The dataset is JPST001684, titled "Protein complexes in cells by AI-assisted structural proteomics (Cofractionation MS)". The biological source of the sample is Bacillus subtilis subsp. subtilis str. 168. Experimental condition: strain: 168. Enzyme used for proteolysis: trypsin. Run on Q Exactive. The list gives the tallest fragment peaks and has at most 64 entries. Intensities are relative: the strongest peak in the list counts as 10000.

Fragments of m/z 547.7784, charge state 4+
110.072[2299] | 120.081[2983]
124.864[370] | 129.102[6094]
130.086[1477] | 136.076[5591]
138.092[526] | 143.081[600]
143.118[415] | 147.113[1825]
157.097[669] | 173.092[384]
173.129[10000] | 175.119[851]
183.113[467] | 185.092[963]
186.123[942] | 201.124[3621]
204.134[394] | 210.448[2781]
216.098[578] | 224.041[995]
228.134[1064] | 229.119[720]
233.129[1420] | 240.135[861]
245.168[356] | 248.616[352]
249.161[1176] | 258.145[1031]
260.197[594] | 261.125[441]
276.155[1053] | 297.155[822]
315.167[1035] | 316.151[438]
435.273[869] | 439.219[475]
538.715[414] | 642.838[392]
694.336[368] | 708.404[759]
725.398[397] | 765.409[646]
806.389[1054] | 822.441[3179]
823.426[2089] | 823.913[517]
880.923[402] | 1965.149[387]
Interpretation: GGISIDPYTNYGKPGTKYEK
Conf.: highly likely
PTMs: none; Chemical formula: C99H150N24O32; Monoisotopic mass: 2187.0848 Da; Mass error: -0.1 ppm; Protein: NADPH-dependent 7-cyano-7-deazaguanine reductase (queF, O31678); Protein positions: 127-146; Organism: Bacillus subtilis; Measured neutral mass: 2187.084 Da; Residues the ladder does not order: G1-I3, P7-T9, N10-K13, P14-K17
Labelled peaks: [(129.102, "y1-H2O"), (130.086, "y1-NH3"), (136.076, "imm Y"), (147.113, "y1"), (228.134, "b3"), (258.145, "y2-H2O"), (276.155, "y2"), (297.155, "b4-H2O"), (315.167, "b4"), (316.151, "internal-SID"), (439.219, "y3"), (642.838, "y11²⁺"), (822.441, "y7"), (823.426, "y14²⁺"), (880.923, "y15²⁺")]